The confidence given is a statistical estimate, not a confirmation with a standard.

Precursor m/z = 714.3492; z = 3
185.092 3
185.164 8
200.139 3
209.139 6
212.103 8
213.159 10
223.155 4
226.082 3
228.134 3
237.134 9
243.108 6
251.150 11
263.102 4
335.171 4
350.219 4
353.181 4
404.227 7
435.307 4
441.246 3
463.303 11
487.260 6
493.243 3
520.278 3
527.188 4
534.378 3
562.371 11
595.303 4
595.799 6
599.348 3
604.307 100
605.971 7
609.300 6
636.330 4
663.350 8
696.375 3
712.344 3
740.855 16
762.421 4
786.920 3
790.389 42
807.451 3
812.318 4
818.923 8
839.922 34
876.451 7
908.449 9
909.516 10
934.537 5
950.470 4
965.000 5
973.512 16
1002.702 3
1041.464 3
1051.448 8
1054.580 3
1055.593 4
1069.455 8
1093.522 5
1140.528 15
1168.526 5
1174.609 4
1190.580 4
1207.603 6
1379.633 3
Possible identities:
1) NGAFDPSTIGSVPNVGLM(ox)AQK plus a sodium ion in place of a proton (+21.982 Da), site not determined (0.40)
2) something unlisted (0.60)
Measured neutral mass: 2140.026 Da
Peak assignments:
y4 493.243
y6 663.350
y7 762.421
y8 876.451
y9 973.512
y9++ 487.260
b3 243.108
b5 527.188
b8 812.318
b11 1069.455
b12 1168.526
y6-CH4SO 599.348
y9-CH4SO 909.516
b3-NH3 226.082
b11-H2O 1051.448
a11 1041.464
a12 1140.528

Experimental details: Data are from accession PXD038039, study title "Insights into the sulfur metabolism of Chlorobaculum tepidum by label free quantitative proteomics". The biological source of the sample is Chlorobaculum tepidum TLS. Experimental condition: material: whole cell lysate; time: 40 hours post incubation. Enzymatic digestion was performed using trypsin. The method of fragmentation was HCD.